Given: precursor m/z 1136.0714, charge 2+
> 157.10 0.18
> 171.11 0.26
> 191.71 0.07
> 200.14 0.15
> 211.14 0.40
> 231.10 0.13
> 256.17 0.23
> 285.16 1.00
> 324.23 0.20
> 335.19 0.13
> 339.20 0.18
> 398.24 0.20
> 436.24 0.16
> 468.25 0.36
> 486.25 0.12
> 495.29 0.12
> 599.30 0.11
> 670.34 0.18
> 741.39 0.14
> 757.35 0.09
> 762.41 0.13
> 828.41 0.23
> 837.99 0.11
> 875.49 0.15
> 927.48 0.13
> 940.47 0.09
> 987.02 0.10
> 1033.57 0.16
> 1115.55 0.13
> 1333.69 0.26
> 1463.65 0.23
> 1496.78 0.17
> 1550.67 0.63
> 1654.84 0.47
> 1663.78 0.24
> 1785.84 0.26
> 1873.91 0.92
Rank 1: VANLPLISSTC[+57.0215]GMVSAAYTSTK, 0.99
Modifications: carbamidomethylation on C11 | Chemical formula: C97H163N25O33S2 | Monoisotopic mass: 2270.1287 Da | Explained intensity: 67% | Bond coverage: 15 of 21 | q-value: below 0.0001 | Neutral mass: 2270.128 Da | Residues the ladder does not order: V1-A2, S9-C11, G12-M13, S20-K22
Fragment assignments: 335.19 -> y3, 436.24 -> y4, 599.30 -> y5, 670.34 -> y6, 741.39 -> y7, 828.41 -> y8, 927.48 -> y9, 1115.55 -> y11, 1463.65 -> y14, 1550.67 -> y15, 1663.78 -> y16, 1873.91 -> y18, 171.11 -> b2, 285.16 -> b3, 398.24 -> b4, 495.29 -> b5, 1654.84 -> b17-H2O, 211.14 -> internal LP, 324.23 -> internal LPL

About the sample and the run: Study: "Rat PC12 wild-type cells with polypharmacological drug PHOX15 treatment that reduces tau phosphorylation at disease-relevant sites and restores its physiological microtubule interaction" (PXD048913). Derived from Rattus norvegicus. enzyme=trypsin. The mass spectrometer was Q Exactive.